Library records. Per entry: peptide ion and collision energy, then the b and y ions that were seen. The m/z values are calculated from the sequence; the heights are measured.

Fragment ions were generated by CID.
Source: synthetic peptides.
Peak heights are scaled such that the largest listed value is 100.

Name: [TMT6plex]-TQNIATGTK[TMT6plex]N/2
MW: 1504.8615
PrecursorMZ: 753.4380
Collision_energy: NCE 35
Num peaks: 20
331.218 8 b1
410.740 1 y6^2+
459.276 9 b2
467.282 3 y7^2+
490.319 11 y2
524.303 5 y8^2+
573.319 23 b3
588.333 15 y9^2+
591.366 7 y3
648.388 16 y4
686.403 65 b4
687.411 100 b9^2+
757.441 4 b5
820.473 29 y6
858.488 15 b6
915.510 5 b7
933.557 10 y7
1016.557 6 b8
1047.600 10 y8
1175.658 11 y9

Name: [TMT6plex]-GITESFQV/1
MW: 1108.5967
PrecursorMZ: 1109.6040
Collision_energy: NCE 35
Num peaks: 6
400.276 9 b2
501.323 8 b3
630.366 36 b4
717.398 38 b5
864.466 45 b6
992.525 100 b7

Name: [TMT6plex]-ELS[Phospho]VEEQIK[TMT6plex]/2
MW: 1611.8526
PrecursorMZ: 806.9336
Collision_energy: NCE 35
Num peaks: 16
359.213 56 b1
376.276 94 y1
472.297 56 b2
489.360 39 y2
617.418 83 y3
639.295 11 b3
738.364 6 b4
746.461 72 y4
867.406 33 b5
875.504 72 y5
974.572 100 y6
996.449 33 b6
1124.507 28 b7
1141.570 22 y7
1237.591 56 b8
1254.654 17 y8

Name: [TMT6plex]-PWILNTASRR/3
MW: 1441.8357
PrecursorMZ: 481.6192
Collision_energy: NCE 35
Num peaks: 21
175.119 23 y1
209.630 3 y3^2+
245.148 5 y4^2+
295.672 7 y5^2+
327.223 3 b1
331.220 3 y2
352.694 18 y6^2+
409.236 13 y7^2+
418.252 20 y3
465.778 20 y8^2+
489.289 10 y4
513.302 37 b2
558.817 7 y9^2+
590.337 22 y5
626.386 100 b3
634.869 87 b9^2+
704.380 13 y6
739.470 40 b4
817.464 3 y7
853.513 13 b5
1112.630 3 b8

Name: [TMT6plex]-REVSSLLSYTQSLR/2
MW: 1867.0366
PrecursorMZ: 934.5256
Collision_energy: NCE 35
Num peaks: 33
375.235 16 y3
386.271 42 b1
503.294 79 y4
507.811 5 b7^2+
515.314 26 b2
551.327 11 b8^2+
604.341 16 y5
614.382 11 b3
632.859 26 b9^2+
677.372 5 y12^2+
683.382 21 b10^2+
701.414 16 b4
741.894 5 y13^2+
747.412 53 b11^2+
767.405 16 y6
788.446 16 b5
790.928 53 b12^2+
847.470 100 b13^2+
854.437 26 y7
901.530 63 b6
967.521 16 y8
1014.615 21 b7
1080.605 16 y9
1101.646 16 b8
1167.637 26 y10
1254.669 37 y11
1264.710 26 b9
1353.737 58 y12
1365.758 100 b10
1482.780 79 y13
1493.816 47 b11
1580.848 11 b12
1693.932 47 b13

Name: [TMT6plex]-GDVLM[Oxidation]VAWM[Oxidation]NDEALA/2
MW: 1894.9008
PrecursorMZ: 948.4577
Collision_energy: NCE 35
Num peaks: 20
402.219 5 b2
501.287 15 b3
614.371 20 b4
632.289 7 y6
761.406 27 b5
779.324 15 y7
860.475 100 b6
931.512 82 b7
965.403 20 y8
1036.440 31 y9
1117.591 53 b8
1135.509 7 y10
1264.627 22 b9
1282.544 7 y11
1378.670 7 b10
1395.628 4 y12
1493.697 3 b11
1494.697 3 y13
1622.739 3 b12
1693.776 1 b13

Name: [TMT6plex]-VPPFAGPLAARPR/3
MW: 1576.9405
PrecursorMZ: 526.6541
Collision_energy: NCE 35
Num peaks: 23
175.119 2 y1
272.172 4 y2
285.677 1 y5^2+
329.239 26 b1
342.219 1 y6^2+
390.746 10 y7^2+
419.256 13 y8^2+
426.291 2 b2
428.273 1 y3
454.775 7 y9^2+
499.310 6 y4
570.347 7 y5
576.835 8 y11^2+
625.362 100 y12^2+
653.895 8 b11^2+
670.413 9 b4
683.431 3 y6
702.422 3 b12^2+
741.450 6 b5
780.484 3 y7
798.471 15 b6
837.505 3 y8
908.542 1 y9

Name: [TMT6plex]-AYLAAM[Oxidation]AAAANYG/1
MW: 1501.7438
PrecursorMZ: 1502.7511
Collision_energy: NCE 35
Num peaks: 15
464.271 11 b2
577.355 26 b3
648.392 47 b4
719.429 57 b5
784.329 2 y8
855.367 1 y9
866.464 40 b6
926.404 1 y10
937.501 54 b7
1008.539 82 b8
1079.576 100 b9
1150.613 81 b10
1202.551 2 y12
1264.656 63 b11
1427.719 82 b12

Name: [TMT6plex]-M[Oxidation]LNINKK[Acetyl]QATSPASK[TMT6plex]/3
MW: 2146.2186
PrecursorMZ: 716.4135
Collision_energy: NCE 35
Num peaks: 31
316.202 3 y4^2+
359.718 2 y5^2+
376.276 11 y1
377.206 2 b1
463.308 11 y2
480.281 2 b6^2+
490.290 2 b2
509.790 2 y8^2+
534.345 7 y3
565.334 7 b7^2+
594.843 3 y9^2+
604.333 3 b3
629.363 14 b8^2+
631.398 100 y4
658.890 4 y10^2+
664.882 22 b9^2+
718.430 1 y5
758.921 42 b11^2+
772.454 2 y12^2+
807.448 2 b12^2+
819.477 26 y6
829.475 3 y13^2+
831.460 4 b5
842.966 3 b13^2+
886.482 5 b14^2+
890.514 17 y7
959.555 6 b6
1018.573 6 y8
1129.660 4 b7
1188.679 2 y9
1257.719 2 b8

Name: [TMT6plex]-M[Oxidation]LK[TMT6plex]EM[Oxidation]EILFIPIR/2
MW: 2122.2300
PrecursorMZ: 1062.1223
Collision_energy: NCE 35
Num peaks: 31
377.206 8 b1
379.750 2 y6^2+
385.256 100 y3
490.290 10 b2
498.340 36 y4
626.838 2 b6^2+
645.408 39 y5
683.380 3 b7^2+
739.922 14 b8^2+
758.492 41 y6
813.456 25 b9^2+
817.481 12 y11^2+
847.548 19 b3
869.998 56 b10^2+
871.576 88 y7
874.023 29 y12^2+
918.524 5 b11^2+
975.066 32 b12^2+
976.590 58 b4
1000.619 41 y8
1123.626 3 b5
1147.654 32 y9
1252.668 31 b6
1276.697 24 y10
1365.752 22 b7
1478.836 17 b8
1625.905 25 b9
1633.955 20 y11
1738.989 93 b10
1747.039 19 y12
1949.126 10 b12

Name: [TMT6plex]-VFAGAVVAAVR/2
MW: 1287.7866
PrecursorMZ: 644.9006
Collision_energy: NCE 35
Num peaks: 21
274.187 2 y2
329.239 38 b1
343.221 2 y7^2+
345.224 4 y3
416.262 5 y4
476.307 27 b2
480.785 1 y10^2+
515.330 7 y5
547.344 22 b3
604.366 10 b4
614.398 26 y6
675.403 24 b5
685.436 6 y7
742.457 34 y8
774.471 41 b6
813.494 36 y9
873.540 20 b7
944.577 20 b8
960.562 100 y10
1015.614 19 b9
1114.682 12 b10

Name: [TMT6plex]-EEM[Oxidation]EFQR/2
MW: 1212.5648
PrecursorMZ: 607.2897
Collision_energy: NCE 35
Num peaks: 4
450.246 100 y3
488.255 50 b2
579.289 50 y4
764.333 100 b4

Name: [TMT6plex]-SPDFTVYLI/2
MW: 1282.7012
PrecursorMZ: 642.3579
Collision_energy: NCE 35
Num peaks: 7
245.186 18 y2
408.249 36 y3
507.318 9 y4
529.282 55 b3
777.398 9 b5
876.466 100 b6
1039.530 82 b7